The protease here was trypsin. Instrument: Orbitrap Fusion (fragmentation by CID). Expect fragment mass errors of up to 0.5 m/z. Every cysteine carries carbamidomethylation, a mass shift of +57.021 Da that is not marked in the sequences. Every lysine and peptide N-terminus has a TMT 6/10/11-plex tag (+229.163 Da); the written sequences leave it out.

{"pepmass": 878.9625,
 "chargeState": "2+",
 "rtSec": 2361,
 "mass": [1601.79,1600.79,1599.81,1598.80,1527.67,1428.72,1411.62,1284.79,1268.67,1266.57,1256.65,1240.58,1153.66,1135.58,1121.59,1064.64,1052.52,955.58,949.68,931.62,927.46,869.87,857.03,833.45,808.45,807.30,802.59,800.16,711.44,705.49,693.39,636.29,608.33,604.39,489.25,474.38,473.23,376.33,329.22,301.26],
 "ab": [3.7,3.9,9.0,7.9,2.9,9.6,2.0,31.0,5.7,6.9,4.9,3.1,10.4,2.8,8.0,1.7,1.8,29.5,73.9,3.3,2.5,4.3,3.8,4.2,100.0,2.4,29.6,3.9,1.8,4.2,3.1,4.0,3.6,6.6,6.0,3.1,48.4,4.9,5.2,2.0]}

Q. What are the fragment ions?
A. 808.45 b5; 949.68 y6; 473.23 y2; 1284.79 b9; 802.59 y5; 955.58 b6; 1153.66 b8; 1428.72 y10; 1121.59 y8; 1266.57 b9-H2O; 604.39 y3; 489.25 b2; 1268.67 y9; 329.22 b1; 376.33 y1; 1256.65 a9; 705.49 y4; 636.29 b3; 608.33 a3; 931.62 y6-H2O; 693.39 b4; 474.38 y2 isotope; 1135.58 b8-H2O; 927.46 a6; 1411.62 y10-NH3; 301.26 a1; 1052.52 b7; 1064.64 y7

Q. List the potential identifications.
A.
1. VCFGDFPTMPK (prob. 99%)